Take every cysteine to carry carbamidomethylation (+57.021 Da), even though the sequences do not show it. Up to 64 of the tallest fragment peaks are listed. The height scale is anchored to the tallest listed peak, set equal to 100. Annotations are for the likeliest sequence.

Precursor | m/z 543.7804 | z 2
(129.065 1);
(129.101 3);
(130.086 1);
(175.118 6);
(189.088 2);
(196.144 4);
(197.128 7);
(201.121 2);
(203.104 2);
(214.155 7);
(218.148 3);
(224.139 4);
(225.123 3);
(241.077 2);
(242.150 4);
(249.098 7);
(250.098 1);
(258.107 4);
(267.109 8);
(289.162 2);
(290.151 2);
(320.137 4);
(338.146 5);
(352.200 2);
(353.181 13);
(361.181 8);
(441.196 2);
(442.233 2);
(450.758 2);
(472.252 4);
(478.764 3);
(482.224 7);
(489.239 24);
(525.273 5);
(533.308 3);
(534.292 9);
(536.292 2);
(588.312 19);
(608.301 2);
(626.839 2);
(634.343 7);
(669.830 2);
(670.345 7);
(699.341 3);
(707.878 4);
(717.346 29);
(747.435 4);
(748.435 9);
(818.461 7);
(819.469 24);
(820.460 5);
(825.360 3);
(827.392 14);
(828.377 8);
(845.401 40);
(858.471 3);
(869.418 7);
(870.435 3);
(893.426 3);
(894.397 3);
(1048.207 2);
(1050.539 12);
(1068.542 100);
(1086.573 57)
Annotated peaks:
175.12: y1+ +R
290.15: y2+ +D
361.18: y3+ +A
489.24: y4+ +Q
588.31: y5+ +V
717.35: y6+ +E
845.40: y7+ +Q
242.15: b2+ +QL
699.34: y6-H2O+
827.39: y7-H2O+
828.38: y7-NH3+
224.14: b2-H2O+
225.12: b2-NH3+
352.20: b3-H2O+
353.18: b3-NH3+
482.22: b4-NH3+
214.16: a2+
Best hit: QLQEVQADR (prob. 99%)
Modified residues: none | Theoretical neutral mass: 1085.5465 Da | Intensity explained: 35% | Precursor neutral mass: 1085.546 Da | Order taken from the database: Q1-L2

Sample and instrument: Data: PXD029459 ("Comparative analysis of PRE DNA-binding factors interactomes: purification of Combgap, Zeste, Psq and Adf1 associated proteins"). Biological source: Drosophila melanogaster. Sample conditions: strain: S2 cells; material: nuclear extract; extract: immunoprecipitation eluate. Proteolysis was carried out with trypsin. The experiment used Orbitrap Fusion Lumos as its mass spectrometer.